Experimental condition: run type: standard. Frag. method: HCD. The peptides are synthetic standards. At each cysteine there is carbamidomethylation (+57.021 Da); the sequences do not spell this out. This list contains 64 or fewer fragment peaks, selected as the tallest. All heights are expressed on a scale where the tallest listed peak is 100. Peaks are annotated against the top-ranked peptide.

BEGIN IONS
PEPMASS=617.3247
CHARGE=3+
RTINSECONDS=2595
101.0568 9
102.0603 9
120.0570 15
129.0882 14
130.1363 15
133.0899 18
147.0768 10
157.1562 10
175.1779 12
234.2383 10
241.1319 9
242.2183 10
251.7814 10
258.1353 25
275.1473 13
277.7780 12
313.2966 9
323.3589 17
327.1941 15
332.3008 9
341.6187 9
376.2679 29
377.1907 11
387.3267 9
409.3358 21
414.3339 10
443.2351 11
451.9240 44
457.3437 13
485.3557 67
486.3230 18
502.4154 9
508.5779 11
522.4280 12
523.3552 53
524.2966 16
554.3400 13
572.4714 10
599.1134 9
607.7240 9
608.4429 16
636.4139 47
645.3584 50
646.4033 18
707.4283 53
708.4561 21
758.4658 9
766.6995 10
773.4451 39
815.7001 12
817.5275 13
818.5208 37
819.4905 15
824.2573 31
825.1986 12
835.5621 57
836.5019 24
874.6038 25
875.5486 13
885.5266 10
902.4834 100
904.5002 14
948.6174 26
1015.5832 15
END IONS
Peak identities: none
Assignment: RAVSACQEIQAIFTQK (prob. 0.60)